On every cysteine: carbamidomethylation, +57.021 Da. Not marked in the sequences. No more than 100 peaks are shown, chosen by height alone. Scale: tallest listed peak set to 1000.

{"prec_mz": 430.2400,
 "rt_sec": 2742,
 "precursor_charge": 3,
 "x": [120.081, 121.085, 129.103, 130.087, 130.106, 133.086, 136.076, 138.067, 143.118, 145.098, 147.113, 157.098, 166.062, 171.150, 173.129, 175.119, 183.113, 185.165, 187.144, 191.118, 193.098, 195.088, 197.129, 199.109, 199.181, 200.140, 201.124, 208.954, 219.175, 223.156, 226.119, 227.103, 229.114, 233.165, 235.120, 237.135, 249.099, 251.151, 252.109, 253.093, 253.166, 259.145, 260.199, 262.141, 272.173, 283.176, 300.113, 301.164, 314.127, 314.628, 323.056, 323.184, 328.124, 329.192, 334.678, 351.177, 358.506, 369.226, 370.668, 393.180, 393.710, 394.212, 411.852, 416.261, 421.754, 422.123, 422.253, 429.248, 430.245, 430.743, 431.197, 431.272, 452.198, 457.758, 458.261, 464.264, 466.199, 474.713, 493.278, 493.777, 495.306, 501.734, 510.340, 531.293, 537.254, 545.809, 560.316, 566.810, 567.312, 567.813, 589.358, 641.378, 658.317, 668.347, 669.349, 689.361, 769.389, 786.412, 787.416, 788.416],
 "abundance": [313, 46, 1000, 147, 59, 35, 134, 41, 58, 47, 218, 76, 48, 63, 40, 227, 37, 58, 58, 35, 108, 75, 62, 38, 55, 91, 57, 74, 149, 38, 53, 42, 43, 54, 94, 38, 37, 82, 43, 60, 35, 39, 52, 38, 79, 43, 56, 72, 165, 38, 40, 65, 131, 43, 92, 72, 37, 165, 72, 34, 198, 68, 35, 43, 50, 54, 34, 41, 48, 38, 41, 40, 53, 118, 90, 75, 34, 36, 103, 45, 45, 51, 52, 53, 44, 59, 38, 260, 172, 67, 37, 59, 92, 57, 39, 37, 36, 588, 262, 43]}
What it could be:
1. [+43.0058]-IFAKPEEQRK [98%]
Elemental formula: C57H93N17O17 | Calculated mass: 1287.6935 Da | Precursor error: +3.6 ppm | Share of listed intensity explained: 46% | Bond coverage: 7 of 9 | Species: Homo sapiens | Measured neutral mass: 1287.698 Da
Fragment assignments: 147.113 [y1+]; 560.316 [y4+]; 689.361 [y5+]; 786.412 [y6+]; 393.710 [y6++]; 457.758 [y7++]; 493.278 [y8++]; 566.810 [y9++]; 157.098 [b1+]; 130.087 [y1-NH3+]; 769.389 [y6-NH3+]; 129.103 [a1+]; 120.081 [immonium F]; 121.085 [immonium F 13C]; 130.106 [a1+ 13C]; 394.212 [y6++ 13C]; 458.261 [y7++ 13C]; 493.777 [y8++ 13C]; 567.312 [y9++ 13C]; 567.813 [y9++ 13C2]; 787.416 [y6+ 13C]; 788.416 [y6+ 13C2]

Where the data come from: The sample derives from Homo sapiens. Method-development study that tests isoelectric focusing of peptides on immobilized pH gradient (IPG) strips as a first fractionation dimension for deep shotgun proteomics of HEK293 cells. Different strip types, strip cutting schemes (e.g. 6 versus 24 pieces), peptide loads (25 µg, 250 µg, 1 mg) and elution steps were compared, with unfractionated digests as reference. Experimental condition: run type: fraction series; strain: HEK293; material: cells; dose: 250 µg peptide; fraction: 06. The protease used was trypsin. Ions fragmented via HCD.